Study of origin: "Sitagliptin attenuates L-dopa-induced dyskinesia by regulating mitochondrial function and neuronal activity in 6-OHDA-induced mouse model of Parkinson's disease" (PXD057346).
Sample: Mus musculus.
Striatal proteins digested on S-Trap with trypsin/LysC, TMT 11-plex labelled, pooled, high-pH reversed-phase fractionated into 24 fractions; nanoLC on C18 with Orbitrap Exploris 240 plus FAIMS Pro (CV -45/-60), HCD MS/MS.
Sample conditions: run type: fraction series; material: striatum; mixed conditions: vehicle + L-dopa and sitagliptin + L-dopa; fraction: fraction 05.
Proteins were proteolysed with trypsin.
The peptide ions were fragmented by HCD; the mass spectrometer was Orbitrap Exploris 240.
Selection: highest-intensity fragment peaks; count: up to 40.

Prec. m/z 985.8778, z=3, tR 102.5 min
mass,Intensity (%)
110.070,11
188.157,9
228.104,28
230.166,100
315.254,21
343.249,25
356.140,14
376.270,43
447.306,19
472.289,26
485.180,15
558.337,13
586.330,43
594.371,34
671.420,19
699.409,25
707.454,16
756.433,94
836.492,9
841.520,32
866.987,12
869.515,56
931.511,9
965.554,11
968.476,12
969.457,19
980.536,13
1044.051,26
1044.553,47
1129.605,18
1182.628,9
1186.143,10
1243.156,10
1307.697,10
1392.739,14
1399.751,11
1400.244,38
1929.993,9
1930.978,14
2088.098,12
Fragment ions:
y1: 376.270
y2: 447.306
y3: 594.371
y4: 707.454
y5: 836.492
y15^2: 1044.051
b1: 343.249
b2: 472.289
b3: 586.330
b4: 699.409
b5: 756.433
b6: 869.515
a1: 315.254
a3: 558.337
a4: 671.420
a6: 841.520
internal PEE: 356.140
internal PEEE: 485.180
whole tag: 230.166
y15^2 M+1: 1044.553
Call: (+229.16)-LENLGIPEEELLRQQQELFAK(+229.16)
How sure: confident
PTMs: a TMT 6/10/11-plex tag on the N-terminus and a TMT 6/10/11-plex tag on K21
Formula: C127[13C]8H221N31[15N]2O40
Monoisotopic mass: 2954.6483 Da
Backbone bonds with an ion: 11 of 20
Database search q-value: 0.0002
From protein: Protein Dr1 (Dr1, Q91WV0)
Protein positions: 108-128
Species: Mus musculus
Stretches of unproven order: P7-Q16